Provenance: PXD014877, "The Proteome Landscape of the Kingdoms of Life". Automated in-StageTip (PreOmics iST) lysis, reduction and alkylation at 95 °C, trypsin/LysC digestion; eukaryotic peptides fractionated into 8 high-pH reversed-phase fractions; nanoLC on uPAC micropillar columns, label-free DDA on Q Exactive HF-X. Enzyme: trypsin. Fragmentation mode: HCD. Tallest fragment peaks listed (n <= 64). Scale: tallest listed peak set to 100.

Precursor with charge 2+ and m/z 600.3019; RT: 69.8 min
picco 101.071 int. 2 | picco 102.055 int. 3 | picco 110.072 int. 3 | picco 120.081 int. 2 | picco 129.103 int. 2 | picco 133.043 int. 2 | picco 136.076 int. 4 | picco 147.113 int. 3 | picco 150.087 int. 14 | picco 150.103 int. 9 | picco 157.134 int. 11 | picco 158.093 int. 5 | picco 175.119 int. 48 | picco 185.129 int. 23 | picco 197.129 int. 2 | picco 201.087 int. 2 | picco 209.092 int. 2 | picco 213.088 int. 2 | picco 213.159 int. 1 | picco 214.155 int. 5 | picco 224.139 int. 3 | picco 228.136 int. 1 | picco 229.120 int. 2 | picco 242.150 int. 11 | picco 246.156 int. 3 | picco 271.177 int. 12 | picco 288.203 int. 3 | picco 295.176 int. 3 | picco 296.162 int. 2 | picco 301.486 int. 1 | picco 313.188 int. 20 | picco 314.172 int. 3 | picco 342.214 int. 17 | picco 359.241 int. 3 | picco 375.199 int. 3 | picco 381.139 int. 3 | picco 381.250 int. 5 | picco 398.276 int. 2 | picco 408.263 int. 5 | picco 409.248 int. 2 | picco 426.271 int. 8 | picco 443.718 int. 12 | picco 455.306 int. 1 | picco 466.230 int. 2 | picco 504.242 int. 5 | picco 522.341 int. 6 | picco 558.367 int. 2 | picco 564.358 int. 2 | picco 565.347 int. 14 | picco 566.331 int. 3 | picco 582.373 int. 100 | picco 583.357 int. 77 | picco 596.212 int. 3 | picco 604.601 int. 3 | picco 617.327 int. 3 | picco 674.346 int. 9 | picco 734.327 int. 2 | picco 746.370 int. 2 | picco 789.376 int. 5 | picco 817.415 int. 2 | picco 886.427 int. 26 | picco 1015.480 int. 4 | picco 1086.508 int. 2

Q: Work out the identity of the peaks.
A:
  102.055 immonium E
  157.134 a2+
  158.093 y1-NH3+
  175.119 y1+
  185.129 b2+
  246.156 y2+
  296.162 b3-H2O+
  314.172 b3+
  375.199 y3+
  443.718 y8++
  504.242 y4+
  617.327 y5+
  674.346 y6+
  789.376 y7+
  886.427 y8+
  1015.480 y9+
  1086.508 y10+

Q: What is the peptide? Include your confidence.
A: LAEPDGLEEAR (confidence 90%)